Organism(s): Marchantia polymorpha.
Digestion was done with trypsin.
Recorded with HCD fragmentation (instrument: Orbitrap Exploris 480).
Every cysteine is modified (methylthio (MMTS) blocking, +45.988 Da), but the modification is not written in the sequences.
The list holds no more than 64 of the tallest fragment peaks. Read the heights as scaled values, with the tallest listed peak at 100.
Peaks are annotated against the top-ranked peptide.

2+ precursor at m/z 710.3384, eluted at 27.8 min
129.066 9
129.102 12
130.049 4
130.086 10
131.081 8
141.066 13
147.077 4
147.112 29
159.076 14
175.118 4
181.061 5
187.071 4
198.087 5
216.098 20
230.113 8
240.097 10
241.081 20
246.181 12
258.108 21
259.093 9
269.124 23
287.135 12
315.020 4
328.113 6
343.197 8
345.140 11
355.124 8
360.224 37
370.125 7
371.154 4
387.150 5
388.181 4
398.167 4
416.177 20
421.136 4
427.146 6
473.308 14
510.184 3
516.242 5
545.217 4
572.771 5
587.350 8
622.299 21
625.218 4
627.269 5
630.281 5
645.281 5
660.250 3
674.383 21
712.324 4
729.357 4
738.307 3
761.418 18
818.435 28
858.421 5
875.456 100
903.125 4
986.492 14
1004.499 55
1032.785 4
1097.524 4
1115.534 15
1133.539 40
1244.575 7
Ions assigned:
* 129.102 = y1-H2O+
* 130.086 = y1-NH3+
* 131.081 = a2+
* 141.066 = b2-H2O+
* 147.112 = y1+
* 159.076 = b2+
* 187.071 = internal-EG
* 198.087 = internal-SQ-H2O
* 216.098 = internal-SQ
* 230.113 = internal-QE-CO
* 240.097 = internal-QE-H2O
* 241.081 = internal-EE-H2O
* 246.181 = y2+
* 258.108 = internal-QE
* 259.093 = internal-EE
* 269.124 = b3-H2O+
* 287.135 = b3+
* 343.197 = y3-NH3+
* 345.140 = internal-SQE
* 360.224 = y3+
* 387.150 = internal-QEE
* 388.181 = a4+
* 398.167 = b4-H2O+
* 416.177 = b4+
* 473.308 = y4+
* 545.217 = b5+
* 587.350 = y5+
* 622.299 = y12-H2O++
* 674.383 = y6+
* 761.418 = y7+
* 818.435 = y8+
* 875.456 = y9+
* 986.492 = y10-H2O+
* 1004.499 = y10+
* 1115.534 = y11-H2O+
* 1133.539 = y11+
* 1244.575 = y12-NH3+
Rank 1: ASQEEGGSSNINVK
Match confidence: 99%
Error: -1.1 ppm; Matched intensity: 84%; Bonds covered: 12 of 13; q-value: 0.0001; Order not shown by the fragments: A1-S2